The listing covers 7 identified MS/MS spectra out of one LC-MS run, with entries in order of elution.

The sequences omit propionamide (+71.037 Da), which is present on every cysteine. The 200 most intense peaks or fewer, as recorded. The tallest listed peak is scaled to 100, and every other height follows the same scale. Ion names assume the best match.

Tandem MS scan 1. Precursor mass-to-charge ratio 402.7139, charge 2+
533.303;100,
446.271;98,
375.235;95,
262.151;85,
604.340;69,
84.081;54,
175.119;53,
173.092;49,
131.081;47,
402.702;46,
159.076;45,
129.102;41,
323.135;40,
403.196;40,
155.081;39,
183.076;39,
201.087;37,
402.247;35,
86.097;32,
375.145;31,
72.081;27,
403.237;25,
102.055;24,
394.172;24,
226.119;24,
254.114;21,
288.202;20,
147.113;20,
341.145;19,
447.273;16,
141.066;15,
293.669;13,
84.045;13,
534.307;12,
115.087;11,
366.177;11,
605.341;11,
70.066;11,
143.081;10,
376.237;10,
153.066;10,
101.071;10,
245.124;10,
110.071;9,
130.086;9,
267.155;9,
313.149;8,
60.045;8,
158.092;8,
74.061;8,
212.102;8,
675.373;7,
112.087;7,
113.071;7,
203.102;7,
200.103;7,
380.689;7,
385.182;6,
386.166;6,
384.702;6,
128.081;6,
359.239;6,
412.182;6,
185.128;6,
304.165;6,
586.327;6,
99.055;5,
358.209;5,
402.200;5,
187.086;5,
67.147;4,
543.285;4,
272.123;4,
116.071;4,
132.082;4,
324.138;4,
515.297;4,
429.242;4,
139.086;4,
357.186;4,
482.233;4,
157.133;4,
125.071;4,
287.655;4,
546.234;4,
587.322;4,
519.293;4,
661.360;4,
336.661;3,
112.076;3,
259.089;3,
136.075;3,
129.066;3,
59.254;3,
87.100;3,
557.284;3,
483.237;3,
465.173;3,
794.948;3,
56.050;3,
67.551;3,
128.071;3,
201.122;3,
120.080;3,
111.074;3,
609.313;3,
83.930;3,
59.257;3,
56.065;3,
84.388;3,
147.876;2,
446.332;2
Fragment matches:
ion	m/z
y1+	175.119
y2+	262.151
y3+	375.235
y4+	446.271
y5+	533.303
y5++	267.155
y6+	604.340
y7+	675.373
b2+	201.087
b3+	272.123
y1-NH3+	158.092
y2-NH3+	245.124
y3-NH3+	358.209
y4-NH3+	429.242
y5-H2O+	515.297
y6-H2O+	586.327
y6-H2O++	293.669
b2-H2O+	183.076
b3-H2O+	254.114
b4-H2O+	341.145
b5-H2O+	412.182
a1+	102.055
a2+	173.092
internal AA-CO	115.087
internal AS-CO	131.081
internal AS-H2O	141.066
internal AA	143.081
internal AI-CO	157.133
internal AS	159.076
internal AI	185.128
internal IS	201.122
imm S	60.045
imm E-H2O	84.045
imm L/I	86.097
imm R-NH3	112.087
imm L/I iso1	87.100
y3+ iso1	376.237
y4+ iso1	447.273
y5+ iso1	534.307
y6+ iso1	605.341
Peptide candidates: {"EAASAISR": "99%"}
Mass error: -0.6 ppm
Backbone bonds with an ion: 7 of 7
Source protein: Ribokinase (RBKS, A0AAA9S900)
Protein positions: 191-198
Species: Bos taurus
Order not fixed by the main ion series: none

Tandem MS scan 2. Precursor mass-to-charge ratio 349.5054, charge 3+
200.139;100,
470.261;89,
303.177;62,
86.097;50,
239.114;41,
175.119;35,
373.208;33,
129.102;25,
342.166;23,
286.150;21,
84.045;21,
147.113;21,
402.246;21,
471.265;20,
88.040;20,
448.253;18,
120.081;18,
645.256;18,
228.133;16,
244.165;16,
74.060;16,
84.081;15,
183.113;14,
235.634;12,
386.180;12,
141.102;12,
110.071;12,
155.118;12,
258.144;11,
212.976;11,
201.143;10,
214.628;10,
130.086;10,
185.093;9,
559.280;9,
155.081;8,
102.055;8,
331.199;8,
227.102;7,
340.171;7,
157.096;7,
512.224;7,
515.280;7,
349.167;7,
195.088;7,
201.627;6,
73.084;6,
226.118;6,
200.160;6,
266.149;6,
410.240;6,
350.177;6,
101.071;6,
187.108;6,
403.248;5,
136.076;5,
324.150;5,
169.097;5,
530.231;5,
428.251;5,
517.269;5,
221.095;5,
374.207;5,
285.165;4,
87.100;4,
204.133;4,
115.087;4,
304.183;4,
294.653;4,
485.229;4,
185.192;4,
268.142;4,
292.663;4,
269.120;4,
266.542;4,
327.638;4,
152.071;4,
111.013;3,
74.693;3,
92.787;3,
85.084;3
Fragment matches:
ion	m/z
y1+	175.119
y2+	303.177
y3+	402.246
y3++	201.627
y4+	517.269
b2+	239.114
b3+	386.180
b5+	530.231
b6+	645.256
y2-H2O+	285.165
y2-NH3+	286.150
b5-H2O+	512.224
a1+	74.060
imm Q-NH3	84.045
imm D	88.040
imm Q	101.071
imm H	110.071
imm F	120.081
y2+ iso1	304.183
y3+ iso1	403.248
Peptide candidates: {"THFSGDVQR": "99%"}
Mass error: +0.3 ppm
Backbone bonds with an ion: 6 of 8
Source protein: Catalase (CAT, P00432)
Protein positions: 423-431
Species: Bos taurus
Order not fixed by the main ion series: T1-H2, S4-G5

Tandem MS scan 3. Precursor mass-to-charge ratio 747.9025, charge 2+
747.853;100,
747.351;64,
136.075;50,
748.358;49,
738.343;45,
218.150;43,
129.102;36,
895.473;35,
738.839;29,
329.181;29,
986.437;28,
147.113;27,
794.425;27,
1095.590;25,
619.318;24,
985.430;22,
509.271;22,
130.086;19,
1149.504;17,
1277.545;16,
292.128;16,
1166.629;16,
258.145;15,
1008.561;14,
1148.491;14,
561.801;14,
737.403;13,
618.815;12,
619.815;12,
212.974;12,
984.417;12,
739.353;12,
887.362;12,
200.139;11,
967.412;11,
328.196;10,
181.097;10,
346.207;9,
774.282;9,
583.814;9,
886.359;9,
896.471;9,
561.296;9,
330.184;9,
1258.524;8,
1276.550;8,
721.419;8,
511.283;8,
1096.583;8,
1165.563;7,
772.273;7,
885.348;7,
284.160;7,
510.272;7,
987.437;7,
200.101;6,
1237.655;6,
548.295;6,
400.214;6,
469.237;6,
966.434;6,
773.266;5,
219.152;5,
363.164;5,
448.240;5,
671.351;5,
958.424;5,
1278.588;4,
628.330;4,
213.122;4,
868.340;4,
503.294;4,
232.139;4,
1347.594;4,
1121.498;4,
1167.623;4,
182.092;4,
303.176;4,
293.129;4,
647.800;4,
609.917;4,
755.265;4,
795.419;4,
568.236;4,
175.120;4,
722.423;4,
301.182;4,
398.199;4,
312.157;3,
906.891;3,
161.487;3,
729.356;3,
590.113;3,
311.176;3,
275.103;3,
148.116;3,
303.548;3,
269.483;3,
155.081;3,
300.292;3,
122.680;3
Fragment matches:
ion	m/z
y1+	175.120
y2+	232.139
y3+	303.176
y5+	503.294
y7+	737.403
y8+	794.425
y9+	895.473
y9++	448.240
y10+	1008.561
y11+	1095.590
y11++	548.295
y12+	1166.629
y12++	583.814
y13+	1237.655
b3+	258.145
b4+	329.181
b5+	400.214
b4-H2O+	311.176
b6-H2O+	469.237
b4+ iso1	330.184
y9+ iso1	896.471
y12+ iso1	1167.623
Peptide candidates: {"SGLAASLTGPHSIAGR": "99%"}
Mass error: -3.1 ppm
Backbone bonds with an ion: 11 of 15
Source protein: Superoxide dismutase [Cu-Zn] (SOD3, A0AAA9TFG3)
Protein positions: 220-235
Species: Bos taurus
Order not fixed by the main ion series: S1-L3, P10-H11, S12-I13

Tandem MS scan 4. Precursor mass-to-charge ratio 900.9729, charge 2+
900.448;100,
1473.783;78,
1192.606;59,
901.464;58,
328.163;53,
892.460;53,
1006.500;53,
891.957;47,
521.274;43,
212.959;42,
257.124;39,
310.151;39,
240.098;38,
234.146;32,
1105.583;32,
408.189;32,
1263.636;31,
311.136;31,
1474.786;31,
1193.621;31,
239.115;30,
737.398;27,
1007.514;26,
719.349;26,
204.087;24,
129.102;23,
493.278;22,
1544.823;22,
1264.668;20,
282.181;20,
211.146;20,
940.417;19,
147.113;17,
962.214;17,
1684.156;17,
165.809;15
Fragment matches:
ion	m/z
y1+	147.113
y2+	234.146
y6+	719.349
y9+	1006.500
y10+	1105.583
y11+	1192.606
y12+	1263.636
y14+	1473.783
y14++	737.398
y15+	1544.823
b2+	257.124
b3+	328.163
y1-H2O+	129.102
b2-H2O+	239.115
b2-NH3+	240.098
b3-H2O+	310.151
b3-NH3+	311.136
b4-NH3+	408.189
b5-NH3+	521.274
parent-H2O++	891.957
internal PL	211.146
internal APL	282.181
parent-H2O++ iso1	892.460
y14+ iso1	1474.786
Peptide candidates: {"QQAPLASVSTVNEEISK": "99%"}
Mass error: +2.6 ppm
Backbone bonds with an ion: 9 of 16
Source protein: Brefeldin A-inhibited guanine nucleotide-exchange protein 1 (ARFGEF1, O46382)
Protein positions: 1585-1601
Species: Bos taurus
Order not fixed by the main ion series: P4-L5, S9-V11, N12-I15

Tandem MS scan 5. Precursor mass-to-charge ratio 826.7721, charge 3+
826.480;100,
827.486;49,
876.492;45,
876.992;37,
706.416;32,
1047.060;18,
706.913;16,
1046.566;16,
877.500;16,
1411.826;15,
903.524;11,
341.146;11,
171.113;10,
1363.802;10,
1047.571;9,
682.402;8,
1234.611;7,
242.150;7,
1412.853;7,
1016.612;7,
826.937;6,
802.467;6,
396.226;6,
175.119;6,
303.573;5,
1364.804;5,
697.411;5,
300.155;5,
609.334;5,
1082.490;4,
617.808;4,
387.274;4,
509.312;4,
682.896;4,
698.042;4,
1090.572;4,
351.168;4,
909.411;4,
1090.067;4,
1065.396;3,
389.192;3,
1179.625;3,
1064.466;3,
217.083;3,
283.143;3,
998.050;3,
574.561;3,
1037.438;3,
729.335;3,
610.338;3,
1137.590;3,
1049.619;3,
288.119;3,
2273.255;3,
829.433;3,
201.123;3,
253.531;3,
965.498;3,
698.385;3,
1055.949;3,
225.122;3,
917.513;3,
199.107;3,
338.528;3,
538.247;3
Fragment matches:
ion	m/z
y1+	175.119
y12+	1363.802
y12++	682.402
y16++	876.492
y19++	998.050
y20++	1046.566
y21++	1090.067
b2+	171.113
b3+	300.155
internal AES	288.119
internal PGAD	341.146
internal PGPH	389.192
y16++ iso1	876.992
y16++ iso2	877.500
y20++ iso1	1047.060
y21++ iso1	1090.572
y12+ iso1	1364.804
Peptide candidates: {"VAESPGADPGPHPPAVLELELVQR": "90%"}
Mass error: +1.2 ppm
Backbone bonds with an ion: 7 of 23
Source protein: Rho/Rac guanine nucleotide exchange factor 18 (ARHGEF18, E1B9G8)
Protein positions: 957-980
Species: Bos taurus
Order not fixed by the main ion series: V1-A2, G6-D8, P9-H12, P13-Q23
Likely co-fragmented peptide: LQPGGALLTGTGSVLLR, charge 2, m/z 826.99; its peaks: b2+ 242.150, b4+ 396.226, y9+ 903.524, y10+ 1016.612, y15+ 1411.826

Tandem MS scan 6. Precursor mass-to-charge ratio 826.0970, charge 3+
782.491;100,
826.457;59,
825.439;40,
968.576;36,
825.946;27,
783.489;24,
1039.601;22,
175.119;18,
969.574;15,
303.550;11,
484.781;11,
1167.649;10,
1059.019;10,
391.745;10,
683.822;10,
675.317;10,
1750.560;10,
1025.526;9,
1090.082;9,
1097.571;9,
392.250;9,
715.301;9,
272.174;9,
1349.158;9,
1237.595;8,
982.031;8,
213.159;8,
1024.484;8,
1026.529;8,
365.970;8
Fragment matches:
ion	m/z
y1+	175.119
y7+	782.491
y7++	391.745
y8+	968.576
y8++	484.781
y9+	1039.601
y11+	1167.649
b9+	1024.484
b13++	683.822
b13-NH3++	675.317
y7++ iso1	392.250
y7+ iso1	783.489
y8+ iso1	969.574
Peptide candidates: {"QIEGHTICALGDGAAWPVQGLIR": "90%"}
Mass error: -0.0 ppm
Backbone bonds with an ion: 7 of 22
Source protein: NADH dehydrogenase [ubiquinone] flavoprotein 1, mitochondrial (NDUFV1, P25708)
Protein positions: 418-440
Species: Bos taurus
Order not fixed by the main ion series: Q1-A9, L10-D12, P17-I22

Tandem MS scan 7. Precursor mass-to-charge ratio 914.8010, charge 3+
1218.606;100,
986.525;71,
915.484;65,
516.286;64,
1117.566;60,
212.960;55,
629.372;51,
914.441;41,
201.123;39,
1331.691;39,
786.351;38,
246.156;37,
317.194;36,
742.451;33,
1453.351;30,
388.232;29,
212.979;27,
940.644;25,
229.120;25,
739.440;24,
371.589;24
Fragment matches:
ion	m/z
y2+	246.156
y3+	317.194
y4+	388.232
y5+	516.286
y6+	629.372
y7+	742.451
y9+	986.525
y10+	1117.566
y11+	1218.606
y12+	1331.691
b2+	229.120
b7+	786.351
a2+	201.123
Peptide candidates: {"DLEEGLEPGSSALLLTMEDLLQAAAR": "90%"}
Mass error: +0.7 ppm
Backbone bonds with an ion: 12 of 25
Source protein: Peroxisomal ATPase PEX6 (PEX6, E1B8F6)
Protein positions: 933-958
Species: Bos taurus
Order not fixed by the main ion series: D1-L2, E3-E7, P8-L14, E18-D19, A25-R26

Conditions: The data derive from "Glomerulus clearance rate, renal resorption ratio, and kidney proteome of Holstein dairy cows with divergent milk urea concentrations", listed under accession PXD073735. Organism(s): Bos taurus. The sample: strain: German Holstein; material: kidney cortex and medulla; medium: total mixed ration, 15% crude protein. For digestion, trypsin was used. Instrument of acquisition: Q Exactive HF.